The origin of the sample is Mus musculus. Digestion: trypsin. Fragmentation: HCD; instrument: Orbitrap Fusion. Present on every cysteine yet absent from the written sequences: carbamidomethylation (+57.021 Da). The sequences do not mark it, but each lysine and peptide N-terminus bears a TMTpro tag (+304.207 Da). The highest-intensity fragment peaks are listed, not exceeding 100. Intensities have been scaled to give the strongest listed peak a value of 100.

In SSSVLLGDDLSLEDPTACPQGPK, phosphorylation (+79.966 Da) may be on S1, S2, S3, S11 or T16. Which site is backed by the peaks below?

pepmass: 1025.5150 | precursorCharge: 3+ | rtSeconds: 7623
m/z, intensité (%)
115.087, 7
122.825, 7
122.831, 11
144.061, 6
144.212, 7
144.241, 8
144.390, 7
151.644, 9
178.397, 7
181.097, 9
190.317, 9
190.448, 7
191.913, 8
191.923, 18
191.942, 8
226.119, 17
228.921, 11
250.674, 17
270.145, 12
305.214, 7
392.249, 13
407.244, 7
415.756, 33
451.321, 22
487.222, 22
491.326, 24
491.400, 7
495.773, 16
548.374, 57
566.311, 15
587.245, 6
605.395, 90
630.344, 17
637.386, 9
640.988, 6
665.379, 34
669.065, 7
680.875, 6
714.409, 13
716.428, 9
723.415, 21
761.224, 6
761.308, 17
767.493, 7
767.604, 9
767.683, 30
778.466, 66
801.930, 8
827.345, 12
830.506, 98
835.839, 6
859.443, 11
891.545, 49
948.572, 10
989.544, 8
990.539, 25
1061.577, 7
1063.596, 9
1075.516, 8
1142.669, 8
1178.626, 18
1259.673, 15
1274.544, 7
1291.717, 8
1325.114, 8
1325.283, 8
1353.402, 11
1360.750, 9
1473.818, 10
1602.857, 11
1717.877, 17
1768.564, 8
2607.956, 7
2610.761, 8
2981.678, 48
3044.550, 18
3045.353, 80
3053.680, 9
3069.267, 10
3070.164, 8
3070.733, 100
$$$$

The evidence from y9++ at 630.344 and y9 at 1259.673 fits S11 and not T16. Putting the modification on S11 matches b4 at 665.379, b5 at 778.466 and b6 at 891.545; putting it on S3 does not. On the basis of b4 at 665.379, b5 at 778.466 and b6 at 891.545, the site that fits is S11, not S2. Modification site S11, peptide SSSVLLGDDLS(+79.97)LEDPTACPQGPK.

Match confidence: very high, 99%
Labelled peaks: 226.119 PQ internal, 270.145 PTA internal, 305.214 intact tag, 392.249 b1, 407.244 y5-NH3++, 415.756 y5++, 451.321 y1, 495.773 y6++, 548.374 y2, 566.311 b3, 605.395 y3, 630.344 y9++, 637.386 a4, 665.379 b4, 716.428 y4-NH3, 778.466 b5, 830.506 y5, 891.545 b6, 948.572 b7, 990.539 y6, 1061.577 y7, 1063.596 b8, 1178.626 b9, 1259.673 y9, 1291.717 b10, 1473.818 b12-H3PO4, 1602.857 b13-H3PO4, 1717.877 b14-H3PO4